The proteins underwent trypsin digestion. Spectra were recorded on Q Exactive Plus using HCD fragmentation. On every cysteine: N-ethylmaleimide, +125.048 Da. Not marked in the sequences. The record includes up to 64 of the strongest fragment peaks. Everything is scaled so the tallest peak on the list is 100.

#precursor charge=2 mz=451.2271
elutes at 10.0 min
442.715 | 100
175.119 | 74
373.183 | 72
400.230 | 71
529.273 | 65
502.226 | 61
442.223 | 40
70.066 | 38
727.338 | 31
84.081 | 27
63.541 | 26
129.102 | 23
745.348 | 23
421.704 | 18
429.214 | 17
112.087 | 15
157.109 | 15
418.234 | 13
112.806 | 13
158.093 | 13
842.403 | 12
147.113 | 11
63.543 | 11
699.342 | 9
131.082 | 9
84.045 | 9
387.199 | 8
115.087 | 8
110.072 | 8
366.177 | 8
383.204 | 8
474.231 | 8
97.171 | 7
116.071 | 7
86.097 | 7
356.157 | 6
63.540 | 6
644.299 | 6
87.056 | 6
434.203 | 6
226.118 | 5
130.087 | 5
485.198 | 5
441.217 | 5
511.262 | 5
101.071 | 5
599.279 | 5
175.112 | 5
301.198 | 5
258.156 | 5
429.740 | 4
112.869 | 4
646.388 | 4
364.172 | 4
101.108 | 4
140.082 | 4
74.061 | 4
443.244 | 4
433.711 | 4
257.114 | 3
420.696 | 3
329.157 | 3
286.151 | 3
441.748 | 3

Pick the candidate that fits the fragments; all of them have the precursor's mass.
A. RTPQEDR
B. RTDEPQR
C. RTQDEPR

Result: B, RTDEPQR. Looking at matched b and y ions, we get 7 for A, 11 for B and 7 for C.

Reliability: 0.99
Interpreted peaks: immonium P = 70.066, immonium T = 74.061, immonium E-18 = 84.045, immonium Q = 101.071, immonium R-17 = 112.087, y1-18 = 157.109, y1-17 = 158.093, y1 = 175.119, int. PQ = 226.118, b2 = 258.156, y2-17 = 286.151, b3-17 = 356.157, b6^2 = 364.172, b3 = 373.183, y3-17 = 383.204, y3 = 400.230, precursor-18^2 = 442.223, precursor-17^2 = 442.715, a4 = 474.231, b4-17 = 485.198, b4 = 502.226, y4-18 = 511.262, y4 = 529.273, b5 = 599.279, y5 = 644.299, a6 = 699.342, b6 = 727.338, y6 = 745.348